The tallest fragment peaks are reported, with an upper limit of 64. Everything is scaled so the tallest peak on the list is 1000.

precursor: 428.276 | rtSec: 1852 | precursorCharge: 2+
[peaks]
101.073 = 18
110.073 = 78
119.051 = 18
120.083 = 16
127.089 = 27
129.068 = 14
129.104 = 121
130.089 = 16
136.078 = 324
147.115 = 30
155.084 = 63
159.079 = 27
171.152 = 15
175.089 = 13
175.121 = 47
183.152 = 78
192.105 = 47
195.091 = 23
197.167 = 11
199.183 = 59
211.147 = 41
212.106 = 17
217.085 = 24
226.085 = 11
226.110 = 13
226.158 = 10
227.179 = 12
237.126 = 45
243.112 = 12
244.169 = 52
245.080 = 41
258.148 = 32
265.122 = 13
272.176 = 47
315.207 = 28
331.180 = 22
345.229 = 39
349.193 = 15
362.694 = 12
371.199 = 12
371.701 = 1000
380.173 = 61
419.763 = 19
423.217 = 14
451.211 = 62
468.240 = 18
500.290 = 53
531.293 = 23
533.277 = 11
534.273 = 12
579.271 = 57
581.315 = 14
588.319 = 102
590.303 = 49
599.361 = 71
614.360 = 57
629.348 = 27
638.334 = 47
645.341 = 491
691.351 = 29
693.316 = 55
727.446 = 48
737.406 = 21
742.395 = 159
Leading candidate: KLAIDAPK, probability 90%
Modified residues: none
Share of listed intensity explained: 9%
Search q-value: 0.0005
From protein: P-type Cu(+) transporter (CKN69_03950, A0A7Z8G5A6)
Residues: 481-488
Measured neutral mass: 854.537 Da
Order not fixed by the main ion series: A3-D5
Fragment annotation: 129.104 y1-H2O, 130.089 y1-NH3, 147.115 y1, 226.158 y2-H2O, 244.169 y2, 315.207 y3, 419.763 parent-NH3(2+), 614.360 y6, 727.446 y7

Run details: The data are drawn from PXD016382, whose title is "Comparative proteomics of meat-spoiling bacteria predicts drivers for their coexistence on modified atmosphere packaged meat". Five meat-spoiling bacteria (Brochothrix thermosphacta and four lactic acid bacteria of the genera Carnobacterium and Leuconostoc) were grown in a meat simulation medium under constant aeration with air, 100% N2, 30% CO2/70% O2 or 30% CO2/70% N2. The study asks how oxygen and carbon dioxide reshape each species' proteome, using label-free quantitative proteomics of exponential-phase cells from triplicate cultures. Recorded for this sample: material: bacterial cells; medium: meat simulation medium; time: exponential growth phase. The proteins underwent trypsin digestion. Instrument: Q Exactive HF-X, HCD.